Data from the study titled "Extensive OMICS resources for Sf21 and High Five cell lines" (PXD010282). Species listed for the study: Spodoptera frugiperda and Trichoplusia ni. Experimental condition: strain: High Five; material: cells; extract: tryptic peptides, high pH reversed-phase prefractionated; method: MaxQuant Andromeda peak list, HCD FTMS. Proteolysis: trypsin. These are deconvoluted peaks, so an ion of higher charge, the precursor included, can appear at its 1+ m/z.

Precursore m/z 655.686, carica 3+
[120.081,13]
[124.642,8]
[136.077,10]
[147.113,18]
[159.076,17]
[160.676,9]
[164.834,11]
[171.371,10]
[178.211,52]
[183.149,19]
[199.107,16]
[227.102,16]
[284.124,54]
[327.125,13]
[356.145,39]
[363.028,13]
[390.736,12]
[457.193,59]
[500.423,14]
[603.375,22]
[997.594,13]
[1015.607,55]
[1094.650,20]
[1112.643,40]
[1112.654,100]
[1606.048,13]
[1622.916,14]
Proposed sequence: DAPIPEETPPTTIITEIK 0.90
Formula: C88H145N19O31
Calculated mass: 1964.0354 Da
Intensity explained: 63%
Bond coverage: 5 of 17
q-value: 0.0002
Source protein: Claspin-like (LOC113498472, A0A7E5W171)
Location: 1785-1802
Measured neutral mass: 1964.036 Da
Fragment annotation:
| m/z | ion |
|---|---|
| 147.113 | y1 |
| 159.076 | a2 |
| 199.107 | internal TP |
| 227.102 | internal PE |
| 284.124 | b3 |
| 356.145 | internal PEE |
| 457.193 | internal PEET |
| 603.375 | y5 |
| 997.594 | y9-18 |
| 1015.607 | y9 |
| 1094.650 | y10-18 |
| 1112.654 | y10 |